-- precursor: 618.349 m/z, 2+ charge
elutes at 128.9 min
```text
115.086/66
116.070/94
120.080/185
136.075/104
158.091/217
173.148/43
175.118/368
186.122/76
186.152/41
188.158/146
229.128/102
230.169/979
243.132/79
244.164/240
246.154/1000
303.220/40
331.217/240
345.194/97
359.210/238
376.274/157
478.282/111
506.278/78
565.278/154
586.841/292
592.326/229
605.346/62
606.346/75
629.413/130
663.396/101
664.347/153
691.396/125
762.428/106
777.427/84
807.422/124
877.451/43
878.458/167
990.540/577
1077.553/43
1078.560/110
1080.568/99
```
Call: [TMT6plex]-TFNVALDAR
Probability correct: 0.99
Modified residues: a TMT 6/10/11-plex tag on the N-terminus
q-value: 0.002
Order not shown by the fragments: L6-D7
Peak identities:
175.118 y1
246.154 y2
331.217 b1
478.282 b2
592.326 b3
691.396 b4
762.428 b5
990.540 b7
158.091 y1-NH3
229.128 y2-NH3
303.220 a1
663.396 a4
120.080 immonium F
230.169 whole tag

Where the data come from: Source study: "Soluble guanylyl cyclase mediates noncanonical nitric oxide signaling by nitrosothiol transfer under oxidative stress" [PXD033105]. Organisms in this study: Mus musculus and Rattus norvegicus. The proteins underwent trypsin digestion. Run on Q Exactive HF.